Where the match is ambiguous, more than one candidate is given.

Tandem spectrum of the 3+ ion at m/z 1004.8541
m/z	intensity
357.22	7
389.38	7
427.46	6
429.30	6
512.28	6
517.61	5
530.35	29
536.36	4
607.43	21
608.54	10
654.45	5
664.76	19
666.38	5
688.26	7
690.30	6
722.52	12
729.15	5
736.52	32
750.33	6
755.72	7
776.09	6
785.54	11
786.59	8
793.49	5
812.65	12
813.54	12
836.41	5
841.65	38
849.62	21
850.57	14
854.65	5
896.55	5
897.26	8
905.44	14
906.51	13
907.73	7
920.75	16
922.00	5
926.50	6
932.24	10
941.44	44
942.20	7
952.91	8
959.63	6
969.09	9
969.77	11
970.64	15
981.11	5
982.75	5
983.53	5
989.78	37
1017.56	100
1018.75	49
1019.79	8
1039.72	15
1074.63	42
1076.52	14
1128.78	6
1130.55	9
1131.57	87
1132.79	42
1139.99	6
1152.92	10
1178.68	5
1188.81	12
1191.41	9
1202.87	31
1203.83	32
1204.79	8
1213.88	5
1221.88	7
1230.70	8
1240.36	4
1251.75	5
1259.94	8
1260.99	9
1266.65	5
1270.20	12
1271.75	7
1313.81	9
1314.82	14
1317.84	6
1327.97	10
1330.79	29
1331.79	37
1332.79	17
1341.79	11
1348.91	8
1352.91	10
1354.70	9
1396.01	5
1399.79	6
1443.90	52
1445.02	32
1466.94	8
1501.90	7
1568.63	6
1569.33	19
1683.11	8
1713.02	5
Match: KDQTPGK[+58.0055]GTLEDQIIQANPALEAFGNAK (confidence 50%); alternatively K[+58.0055]DQTPGKGTLEDQIIQANPALEAFGNAK (confidence 15%)
The doubt is over which residue is modified.
Observed mass: 3011.540 Da
Identified fragments for the first candidate: 389.38 -> y4 | 536.36 -> y5 | 607.43 -> y6 | 736.52 -> y7 | 849.62 -> y8 | 920.75 -> y9 | 1017.56 -> y10 | 1131.57 -> y11 | 1202.87 -> y12 | 1330.79 -> y13 | 1443.90 -> y14 | 729.15 -> b13++ | 1683.11 -> b15 | 941.44 -> b17++ | 1203.83 -> b22++ | 1313.81 -> y13-NH3 | 989.78 -> b18-H2O++ | 722.52 -> y14++ or b20+++ | 785.54 -> b14++ or a7 | 608.54 -> y6 iso1 | 850.57 -> y8 iso1 | 1018.75 -> y10 iso1 | 1445.02 -> y14 iso1

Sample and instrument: The material is from Mus musculus. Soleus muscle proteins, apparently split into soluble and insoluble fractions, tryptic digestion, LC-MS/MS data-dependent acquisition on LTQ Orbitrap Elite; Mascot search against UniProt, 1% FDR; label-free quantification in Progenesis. Proteolytic enzyme: trypsin. The fragmentation method was CID, and the measurements were made on LTQ Orbitrap Elite. Fragments were measured at unit resolution, so match them within 0.5 m/z.